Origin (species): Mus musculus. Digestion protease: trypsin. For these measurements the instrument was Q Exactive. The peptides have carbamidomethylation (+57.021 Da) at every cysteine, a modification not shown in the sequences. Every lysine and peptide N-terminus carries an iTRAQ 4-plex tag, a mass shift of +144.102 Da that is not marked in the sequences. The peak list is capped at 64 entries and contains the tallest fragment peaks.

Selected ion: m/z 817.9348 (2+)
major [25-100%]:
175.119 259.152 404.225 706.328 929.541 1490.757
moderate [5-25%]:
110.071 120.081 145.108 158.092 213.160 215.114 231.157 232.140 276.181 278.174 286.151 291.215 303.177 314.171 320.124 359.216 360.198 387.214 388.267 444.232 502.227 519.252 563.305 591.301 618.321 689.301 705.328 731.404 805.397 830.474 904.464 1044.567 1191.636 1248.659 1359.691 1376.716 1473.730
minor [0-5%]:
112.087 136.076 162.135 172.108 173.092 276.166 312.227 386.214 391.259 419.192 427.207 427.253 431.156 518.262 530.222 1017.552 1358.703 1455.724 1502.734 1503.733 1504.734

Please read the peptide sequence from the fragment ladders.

Precursor at m/z 817.9348 and 2+, hence neutral mass 1633.855 Da.

Starting from water plus a proton (19.018), the y series reads from the C-terminus:
y1 175.119: +156.101 = R
y2 232.140: +57.021 = G
y3 303.177: +71.037 = A
y4 404.225: +101.048 = T
y5 519.252: +115.027 = D
y6 618.321: +99.069 = V
y7 731.404: +113.083 = L/I
y8 830.474: +99.070 = V
y9 929.541: +99.067 = V
y10 1044.567: +115.026 = D
y11 1191.636: +147.069 = F
y12 1248.659: +57.023 = G
y13 1376.716: +128.057 = Q
From the last y ion to the whole peptide (MH+): 258.15 = N with the terminal +144.10

The b-ion series, read from the N-terminus, with a start of 1.007 (one proton):
b1 259.152: +258.145 = N with the terminal +144.10
b2 387.214: +128.062 = Q
b3 444.232: +57.018 = G
b4 591.301: +147.069 = F
b5 706.328: +115.027 = D
b6 805.397: +99.069 = V
b7 904.464: +99.067 = V
b8 1017.552: +113.088 = L/I

The match is the peptide NQGFDVVLVDTAGR. Its calculated mass is 1633.855 Da. Note that the steps do not separate L from I.

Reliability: near certain, 99%
Identified fragments:
immonium R-NH3	112.087
immonium F	120.081
cleaved tag	145.108
y1-NH3	158.092
int. TA	173.092
y1	175.119
int. VL	213.160
y2-NH3	215.114
a1	231.157
y2	232.140
b1	259.152
y3-NH3	286.151
y3	303.177
int. VVL	312.227
int. DVV	314.171
int. GFD	320.124
a2	359.216
y4-H2O	386.214
b2	387.214
y4	404.225
int. GFDV	419.192
b3-NH3	427.207
int. DVVL	427.253
b3	444.232
y5-NH3	502.227
y5	519.252
a4	563.305
b4	591.301
y6	618.321
b5-NH3	689.301
b5	706.328
y7	731.404
b6	805.397
y8	830.474
b7	904.464
y9	929.541
b8	1017.552
y10	1044.567
y11	1191.636
y12	1248.659
y13-H2O	1358.703
y13-NH3	1359.691
y13	1376.716